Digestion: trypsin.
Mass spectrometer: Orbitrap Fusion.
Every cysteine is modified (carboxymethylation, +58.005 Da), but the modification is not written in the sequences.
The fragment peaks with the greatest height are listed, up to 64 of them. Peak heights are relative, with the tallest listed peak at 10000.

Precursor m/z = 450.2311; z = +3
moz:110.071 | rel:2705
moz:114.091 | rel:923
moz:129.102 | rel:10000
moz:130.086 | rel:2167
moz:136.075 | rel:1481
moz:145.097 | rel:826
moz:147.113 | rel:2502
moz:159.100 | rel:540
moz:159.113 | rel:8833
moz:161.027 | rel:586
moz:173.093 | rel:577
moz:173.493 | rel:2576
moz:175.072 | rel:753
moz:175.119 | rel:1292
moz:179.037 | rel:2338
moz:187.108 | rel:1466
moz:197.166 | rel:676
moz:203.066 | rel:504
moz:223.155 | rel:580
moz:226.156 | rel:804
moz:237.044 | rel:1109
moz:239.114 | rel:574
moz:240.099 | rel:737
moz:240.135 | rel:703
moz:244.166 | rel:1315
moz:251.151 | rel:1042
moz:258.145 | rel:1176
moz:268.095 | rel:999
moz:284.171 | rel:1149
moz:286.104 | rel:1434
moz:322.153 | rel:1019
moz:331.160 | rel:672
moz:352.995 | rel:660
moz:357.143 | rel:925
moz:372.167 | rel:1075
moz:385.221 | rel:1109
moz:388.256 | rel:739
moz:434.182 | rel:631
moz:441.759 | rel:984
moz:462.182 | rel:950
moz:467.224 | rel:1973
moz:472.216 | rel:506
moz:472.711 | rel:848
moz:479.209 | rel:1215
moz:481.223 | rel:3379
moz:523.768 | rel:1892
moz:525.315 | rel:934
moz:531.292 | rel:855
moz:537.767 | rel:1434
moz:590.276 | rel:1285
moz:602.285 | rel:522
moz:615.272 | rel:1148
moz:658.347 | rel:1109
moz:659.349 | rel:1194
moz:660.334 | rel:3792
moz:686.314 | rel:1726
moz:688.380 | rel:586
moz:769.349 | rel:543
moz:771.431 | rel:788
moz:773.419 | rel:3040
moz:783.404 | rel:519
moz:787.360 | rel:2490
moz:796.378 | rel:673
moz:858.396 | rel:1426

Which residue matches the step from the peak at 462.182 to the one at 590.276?
The residue mass of lysine (K) is 128.095, which matches the gap of 128.094.

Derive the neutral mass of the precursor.
The expression (m/z − 1.00728) × 3 evaluates to 1347.671 Da.

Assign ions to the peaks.
mz,ion
147.113,y1 +K
388.256,y3 +LQ
525.315,y4 +H
688.380,y5 +Y
462.182,b4
590.276,b5 +K
331.160,b6 2+ +A
481.223,b8 2+ +YH
537.767,b9 2+ +L
129.102,y1-H2O
130.086,y1-NH3
258.145,y2-NH3
357.143,b3-H2O
322.153,b6-H2O 2+
472.216,b8-H2O 2+
472.711,b8-NH3 2+
434.182,a4
372.167,AYH internal
110.071,Imm-H
136.075,Imm-Y

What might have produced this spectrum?
#1 RCGSKAYHLQK | almost certain
Further peaks fit a co-eluting peptide: SVDSTATADDTHK (3+), giving b2 187.108, y2 284.171, y3 385.221, y6 686.314, y7 787.360, y8 858.396